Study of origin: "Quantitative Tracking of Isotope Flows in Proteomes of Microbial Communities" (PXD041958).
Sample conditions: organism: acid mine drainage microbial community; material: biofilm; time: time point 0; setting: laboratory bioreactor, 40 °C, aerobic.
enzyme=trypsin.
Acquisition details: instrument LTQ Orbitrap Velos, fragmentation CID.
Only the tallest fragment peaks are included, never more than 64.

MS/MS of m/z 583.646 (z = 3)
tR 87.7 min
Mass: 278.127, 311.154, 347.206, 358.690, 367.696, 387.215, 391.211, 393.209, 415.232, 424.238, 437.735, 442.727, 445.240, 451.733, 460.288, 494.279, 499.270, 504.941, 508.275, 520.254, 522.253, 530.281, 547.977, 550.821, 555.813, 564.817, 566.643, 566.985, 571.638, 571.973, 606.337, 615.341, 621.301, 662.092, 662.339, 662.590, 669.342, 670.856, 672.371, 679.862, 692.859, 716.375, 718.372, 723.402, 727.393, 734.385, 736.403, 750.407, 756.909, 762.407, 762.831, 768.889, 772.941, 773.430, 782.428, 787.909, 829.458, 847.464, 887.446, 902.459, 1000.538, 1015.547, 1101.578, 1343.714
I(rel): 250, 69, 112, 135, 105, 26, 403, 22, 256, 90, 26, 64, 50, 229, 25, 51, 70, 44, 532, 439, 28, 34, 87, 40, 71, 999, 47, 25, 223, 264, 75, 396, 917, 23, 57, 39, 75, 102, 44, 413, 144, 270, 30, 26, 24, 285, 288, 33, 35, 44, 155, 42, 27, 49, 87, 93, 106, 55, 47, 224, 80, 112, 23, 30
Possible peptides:
1) FAKPLDTELLTEICR	very high
PTMs: none
Molecular formula: C78H129N19O24S
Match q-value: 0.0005
Neutral mass: 1747.916 Da
Stretches of unproven order: F1-K3, P4-D6
Peaks accounted for: 564.817: b10^2; 621.301: y5; 508.275: b9^2; 520.254: y4; 679.862: b12^2; 391.211: y3; 615.341: b11^2; 736.403: b13^2; 734.385: y6; 716.375: y6-18; 415.232: y7-18^2; 278.127: y2; 451.733: b8^2; 902.459: b8; 692.859: y12-18^2; 358.690: y6-18^2; 347.206: b3; 1015.547: b9; 829.458: y7-18; 367.696: y6^2; 670.856: b12-18^2; 787.909: b14^2; 424.238: y7^2; 606.337: b11-18^2; 669.342: int PLDTEL; 555.813: b10-18^2; 499.270: b9-18^2; 311.154: y5^2; 442.727: b8-18^2; 847.464: y7; 672.371: b6; 756.909: y13-18^2; 530.281: y9-18^2; 387.215: b7^2; 727.393: b13-18^2